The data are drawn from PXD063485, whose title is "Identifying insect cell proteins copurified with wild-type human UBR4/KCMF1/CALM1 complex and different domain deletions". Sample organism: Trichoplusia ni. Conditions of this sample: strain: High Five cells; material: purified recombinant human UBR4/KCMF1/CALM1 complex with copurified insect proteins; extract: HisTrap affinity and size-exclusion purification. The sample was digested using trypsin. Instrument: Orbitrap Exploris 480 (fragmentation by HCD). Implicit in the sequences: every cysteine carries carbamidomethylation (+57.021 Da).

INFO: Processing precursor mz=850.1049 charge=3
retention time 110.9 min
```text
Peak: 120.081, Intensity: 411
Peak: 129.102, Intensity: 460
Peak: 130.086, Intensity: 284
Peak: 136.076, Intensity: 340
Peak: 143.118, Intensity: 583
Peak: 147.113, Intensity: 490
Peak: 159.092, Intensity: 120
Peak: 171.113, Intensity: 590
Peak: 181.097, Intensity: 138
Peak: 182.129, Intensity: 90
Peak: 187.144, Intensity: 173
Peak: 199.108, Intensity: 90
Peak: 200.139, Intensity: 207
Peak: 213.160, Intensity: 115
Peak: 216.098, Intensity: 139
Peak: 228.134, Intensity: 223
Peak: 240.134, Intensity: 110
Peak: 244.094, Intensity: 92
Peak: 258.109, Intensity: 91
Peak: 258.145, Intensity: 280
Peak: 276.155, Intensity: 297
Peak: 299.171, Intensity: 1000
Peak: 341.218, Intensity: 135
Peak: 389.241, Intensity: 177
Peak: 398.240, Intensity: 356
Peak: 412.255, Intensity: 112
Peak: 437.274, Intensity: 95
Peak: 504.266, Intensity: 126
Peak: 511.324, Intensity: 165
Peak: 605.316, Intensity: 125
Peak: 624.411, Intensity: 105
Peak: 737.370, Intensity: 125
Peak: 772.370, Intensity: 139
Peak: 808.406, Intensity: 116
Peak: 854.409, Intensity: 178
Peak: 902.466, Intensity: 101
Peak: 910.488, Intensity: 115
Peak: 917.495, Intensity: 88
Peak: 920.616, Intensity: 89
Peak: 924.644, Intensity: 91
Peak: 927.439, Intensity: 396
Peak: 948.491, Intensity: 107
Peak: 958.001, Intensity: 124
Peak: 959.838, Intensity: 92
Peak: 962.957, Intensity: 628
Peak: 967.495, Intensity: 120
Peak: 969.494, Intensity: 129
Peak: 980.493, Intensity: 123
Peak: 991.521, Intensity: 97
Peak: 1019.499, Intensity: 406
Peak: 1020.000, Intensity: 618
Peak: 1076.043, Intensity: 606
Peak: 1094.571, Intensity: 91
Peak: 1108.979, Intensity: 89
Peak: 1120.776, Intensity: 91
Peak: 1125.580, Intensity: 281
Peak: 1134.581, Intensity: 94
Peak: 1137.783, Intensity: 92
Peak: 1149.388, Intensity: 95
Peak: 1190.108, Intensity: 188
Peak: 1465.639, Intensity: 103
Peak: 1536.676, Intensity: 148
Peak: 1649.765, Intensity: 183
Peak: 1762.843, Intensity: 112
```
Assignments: 120.081 imm F, 129.102 y(1)-H2O, 130.086 y(1)-NH3, 136.076 imm Y, 143.118 a(2), 147.113 y(1), 171.113 b(2), 200.139 internal VQ-CO, 213.160 internal VL, 216.098 internal QS, 228.134 internal VQ, 258.109 internal EQ, 258.145 y(2)-H2O, 276.155 y(2), 299.171 b(3), 341.218 internal QVL, 389.241 y(3), 398.240 b(4), 504.266 y(4), 511.324 b(5), 605.316 y(5), 624.411 b(6), 772.370 y(12)++, 927.439 y(14)++, 962.957 y(15)++, 1019.499 y(16)++, 1020.000 y(16)++ isotope, 1076.043 y(17)++, 1125.580 y(18)++
Putative IDs:
1. AVQVLLAFYYREQQSFTDIEK, very strong
Mods: none
Monoisotopic mass: 2547.3009 Da
Mass error: -3.2 ppm
Explained intensity: 71%
Bonds covered: 12 of 20
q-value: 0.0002
From protein: Conserved oligomeric Golgi complex subunit 8 (LOC113498439, A0A7E5W0T4)
Protein positions: 467-487
Taxon: Trichoplusia ni
Precursor neutral mass: 2547.293 Da
Order not fixed by the main ion series: A1-V2, F8-Y9, Y10-F16